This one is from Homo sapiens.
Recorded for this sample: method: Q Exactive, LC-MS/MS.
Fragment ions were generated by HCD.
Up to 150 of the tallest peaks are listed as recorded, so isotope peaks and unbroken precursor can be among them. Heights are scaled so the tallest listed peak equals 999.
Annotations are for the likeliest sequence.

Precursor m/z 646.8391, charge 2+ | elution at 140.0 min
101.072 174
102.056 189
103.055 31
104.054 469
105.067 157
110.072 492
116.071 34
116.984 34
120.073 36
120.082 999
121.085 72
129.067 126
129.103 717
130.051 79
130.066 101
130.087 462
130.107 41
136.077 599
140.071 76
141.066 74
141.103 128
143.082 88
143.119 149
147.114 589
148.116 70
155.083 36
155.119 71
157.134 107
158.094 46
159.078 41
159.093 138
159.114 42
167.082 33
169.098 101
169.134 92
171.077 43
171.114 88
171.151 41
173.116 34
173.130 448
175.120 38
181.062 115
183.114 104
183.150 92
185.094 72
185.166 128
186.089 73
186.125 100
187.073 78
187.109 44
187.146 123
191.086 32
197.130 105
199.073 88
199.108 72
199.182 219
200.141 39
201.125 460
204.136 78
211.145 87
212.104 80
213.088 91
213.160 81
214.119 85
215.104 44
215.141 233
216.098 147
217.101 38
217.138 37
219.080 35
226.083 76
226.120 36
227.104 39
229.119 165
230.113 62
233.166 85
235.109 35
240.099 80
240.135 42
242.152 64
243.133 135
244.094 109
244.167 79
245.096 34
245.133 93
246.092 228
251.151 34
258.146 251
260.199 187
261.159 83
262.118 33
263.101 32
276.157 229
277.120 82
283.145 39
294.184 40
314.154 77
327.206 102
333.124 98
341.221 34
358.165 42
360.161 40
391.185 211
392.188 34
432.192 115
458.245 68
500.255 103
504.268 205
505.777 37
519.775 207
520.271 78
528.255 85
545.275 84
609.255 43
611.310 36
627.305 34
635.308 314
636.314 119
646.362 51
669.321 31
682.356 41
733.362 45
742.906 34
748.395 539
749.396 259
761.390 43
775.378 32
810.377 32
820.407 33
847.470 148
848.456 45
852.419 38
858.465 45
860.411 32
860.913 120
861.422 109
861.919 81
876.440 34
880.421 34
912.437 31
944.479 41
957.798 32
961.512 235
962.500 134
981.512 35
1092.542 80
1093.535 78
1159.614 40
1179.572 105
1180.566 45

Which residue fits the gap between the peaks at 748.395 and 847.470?
A gap of 99.075 fits valine (V), residue mass 99.068.

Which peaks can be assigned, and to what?
mz,ion
147.11,y1 +K
276.16,y2 +E
391.19,y3 +D
504.27,y4 +L
635.31,y5 +M
748.40,y6 +L
847.47,y7 +V
961.51,y8 +N
1092.54,y9 +M
1179.57,y10 +S
201.13,b2 +LS
545.28,b5 +MNV
129.10,y1-H2O
130.09,y1-NH3
258.15,y2-H2O
944.48,y8-NH3
183.11,b2-H2O
314.15,b3-H2O
528.26,b5-NH3
173.13,a2
327.21,int NVL
333.12,int SMN
358.17,int LDE
360.16,int MLD
432.19,int SMNV
458.25,int MNVL
102.06,immonium E
104.05,immonium M
148.12,y1 isotope
392.19,y3 isotope
636.31,y5 isotope
749.40,y6 isotope
1180.57,y10 isotope

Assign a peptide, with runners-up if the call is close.
LSMNVLMLDEK
P(correct): 0.99

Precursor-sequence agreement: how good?
Error +9.3 ppm vs. calculated m/z 646.8331.

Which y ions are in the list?
y1, y2, y3, y4, y5, y6, y7, y8, y9 and y10.

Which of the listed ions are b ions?
b2 and b5.

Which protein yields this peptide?
Glycine amidinotransferase, mitochondrial (GATM, P50440), residues 358 to 368.